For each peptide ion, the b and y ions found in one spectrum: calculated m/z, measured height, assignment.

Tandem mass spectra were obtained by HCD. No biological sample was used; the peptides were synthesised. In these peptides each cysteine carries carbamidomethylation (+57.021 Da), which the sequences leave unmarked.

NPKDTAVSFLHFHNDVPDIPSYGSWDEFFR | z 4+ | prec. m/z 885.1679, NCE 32
175.119[389] y1 / 212.103[63] b2 / 322.187[142] y2 /
340.198[101] b3 / 455.225[84] b4 / 469.256[120] y3 /
575.278[856] b15³⁺ / 598.298[249] y4 / 608.301[223] b16³⁺ /
627.310[108] b6 / 640.651[101] b17³⁺ / 678.994[263] b18³⁺ /
695.807[947] y11²⁺ / 713.325[382] y5 / 726.378[125] b7 /
752.349[98] y12²⁺ / 804.900[119] b14²⁺ / 832.405[80] b22³⁺ /
862.413[535] b15²⁺ / 899.405[347] y6 / 911.947[999] b16²⁺ /
960.474[130] b17²⁺ / 960.479[130] b9 / 986.437[382] y7 /
1017.987[800] b18²⁺ / 1043.458[949] y8 / 1074.529[463] b19²⁺ /
1206.521[413] y9 / 1293.553[516] y10 / 1390.606[839] y11

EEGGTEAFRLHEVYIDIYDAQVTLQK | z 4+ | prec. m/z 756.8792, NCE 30
147.113[144] y1 / 259.092[55] b2 / 275.171[119] y2 /
388.255[136] y3 / 489.303[405] y4 / 533.282[19] y9²⁺ /
588.372[372] y5 / 614.291[17] b11²⁺ / 678.813[183] b12²⁺ /
716.430[261] y6 / 728.347[257] b13²⁺ / 787.467[270] y7 /
809.878[189] b14²⁺ / 866.420[114] b15²⁺ / 902.494[464] y8 /
923.934[999] b16²⁺ / 980.476[249] b17²⁺ / 1065.557[191] y9 /
1119.521[104] b19²⁺ / 1155.040[22] b20²⁺ / 1227.575[26] b11

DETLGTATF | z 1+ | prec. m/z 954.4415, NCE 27
166.086[31] y1 / 245.077[293] b2 / 267.134[487] y2 /
338.171[120] y3 / 346.124[999] b3 / 439.219[99] y4 /
459.209[259] b4 / 496.240[238] y5 / 516.230[364] b5 /
609.324[338] y6 / 617.278[507] b6 / 688.315[473] b7 /
710.372[150] y7 / 789.362[300] b8

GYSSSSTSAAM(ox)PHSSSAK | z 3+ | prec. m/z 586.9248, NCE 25
147.113[21] y1 / 221.092[307] b2 / 308.124[167] b3 /
357.182[41] y7²⁺ / 392.214[21] y4 / 395.156[17] b4 /
430.700[18] y8²⁺ / 466.219[53] y9²⁺ / 479.246[25] y5 /
482.188[17] b5 / 501.737[95] y10²⁺ / 545.253[184] y11²⁺ /
595.777[198] y12²⁺ / 639.293[350] y13²⁺ / 682.809[454] y14²⁺ /
713.358[191] y7 / 726.325[423] y15²⁺ / 769.841[999] y16²⁺ /
860.393[46] y8 / 931.430[60] y9 / 1002.467[41] y10 /
1089.499[34] y11

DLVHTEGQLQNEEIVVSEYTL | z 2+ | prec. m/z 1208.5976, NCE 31
233.150[216] y2 / 396.213[137] y3 / 465.246[72] b4 /
566.293[97] b5 / 612.288[72] y5 / 618.304[65] b11²⁺ /
682.826[416] b12²⁺ / 695.336[192] b6 / 711.356[43] y6 /
747.347[999] b13²⁺ / 752.357[104] b7 / 803.889[436] b14²⁺ /
853.423[156] b15²⁺ / 880.416[428] b8 / 902.957[47] b16²⁺ /
993.500[466] b9 / 1121.559[575] b10 / 1235.601[198] b11 /
1364.644[240] b12 / 1493.687[483] b13 / 1606.771[458] b14 /
1705.839[350] b15 / 1804.908[280] b16

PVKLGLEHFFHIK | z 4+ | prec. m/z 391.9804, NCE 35
147.113[999] y1 / 163.115[26] b3²⁺ / 197.128[452] b2 /
199.132[72] y3²⁺ / 248.168[20] b5²⁺ / 260.197[638] y2 /
272.666[81] y4²⁺ / 276.822[56] y6³⁺ / 292.176[116] b8³⁺ /
304.710[32] b6²⁺ / 325.223[159] b3 / 346.200[159] y5²⁺ /
397.256[644] y3 / 414.729[362] y6²⁺ / 437.761[483] b8²⁺ /
438.307[49] b4 / 456.931[80] y11³⁺ / 479.251[129] y7²⁺ /
489.954[63] y12³⁺ / 495.329[61] b5 / 511.295[221] b9²⁺ /
535.793[131] y8²⁺ / 544.324[659] y4 / 564.303[563] y9²⁺ /
584.829[110] b10²⁺ / 608.413[38] b6 / 620.846[537] y10²⁺ /
653.359[52] b11²⁺ / 684.893[135] y11²⁺ / 691.393[423] y5 /
737.456[110] b7 / 828.452[164] y6 / 874.515[73] b8 /
957.494[103] y7 / 1021.583[28] b9 / 1127.600[61] y9 /
1168.651[52] b10

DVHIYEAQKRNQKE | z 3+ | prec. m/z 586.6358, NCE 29
148.060[182] y1 / 215.103[57] b2 / 276.155[57] y2 /
352.162[638] b3 / 401.730[24] y6²⁺ / 465.246[169] b4 /
465.759[19] y7²⁺ / 501.278[194] y8²⁺ / 518.257[26] y4 /
565.799[121] y9²⁺ / 620.825[22] b10²⁺ / 628.309[34] b5 /
647.331[887] y10²⁺ / 674.358[38] y5 / 677.847[23] b11²⁺ /
703.873[999] y11²⁺ / 741.876[56] b12²⁺ / 757.352[70] b6 /
772.402[517] y12²⁺ / 802.453[43] y6 / 805.924[59] b13²⁺ /
930.512[17] y7 / 1001.549[16] y8 / 1130.591[13] y9 /
1293.655[19] y10

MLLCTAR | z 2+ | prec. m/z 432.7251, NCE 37
175.119[655] y1 / 245.132[177] b2 / 246.156[74] y2 /
347.204[153] y3 / 507.234[732] y4 / 620.318[999] y5 /
733.403[255] y6

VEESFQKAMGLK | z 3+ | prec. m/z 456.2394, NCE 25
147.113[64] y1 / 229.118[206] b2 / 260.197[11] y2 /
317.218[34] y3 / 324.199[7] y6²⁺ / 358.161[11] b3 /
388.228[9] y7²⁺ / 424.711[2] b7²⁺ / 445.193[5] b4 /
448.259[36] y4 / 461.763[58] y8²⁺ / 505.279[204] y9²⁺ /
519.296[66] y5 / 569.800[800] y10²⁺ / 592.261[4] b5 /
634.321[999] y11²⁺ / 647.391[63] y6 / 720.320[3] b6 /
775.449[35] y7 / 919.452[1] b8 / 922.518[19] y8 /
1009.550[25] y9 / 1107.514[5] b10 / 1138.593[1] y10

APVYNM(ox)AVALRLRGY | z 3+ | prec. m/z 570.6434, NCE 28
169.097[273] b2 / 182.081[26] y1 / 239.103[3] y2 /
268.166[125] b3 / 389.240[4] y6²⁺ / 424.759[22] y7²⁺ /
431.229[31] b4 / 474.293[12] y8²⁺ / 508.288[4] y4 /
509.811[36] y9²⁺ / 545.272[8] b5 / 583.329[52] y10²⁺ /
640.351[364] y11²⁺ / 692.307[3] b6 / 721.882[999] y12²⁺ /
763.344[4] b7 / 771.417[674] y13²⁺ / 819.943[118] y14²⁺ /
862.413[3] b8

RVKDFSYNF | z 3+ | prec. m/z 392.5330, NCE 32
166.086[999] y1 / 250.153[67] b4²⁺ / 256.177[137] b2 /
280.129[107] y2 / 323.687[173] b5²⁺ / 367.203[141] b6²⁺ /
384.272[107] b3 / 448.735[45] b7²⁺ / 499.299[408] b4 /
505.756[39] b8²⁺ / 646.367[78] b5 / 733.399[162] b6 /
896.462[36] b7

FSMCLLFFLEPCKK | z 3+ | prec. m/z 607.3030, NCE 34
147.113[448] y1 / 235.108[387] b2 / 532.291[999] y4 /
534.781[85] y8²⁺ / 591.323[227] y9²⁺ / 661.334[394] y5 /
727.880[204] y11²⁺ / 774.418[351] y6 / 793.401[167] y12²⁺ /
836.917[163] y13²⁺ / 921.486[516] y7 / 1068.555[545] y8 /
1181.639[127] y9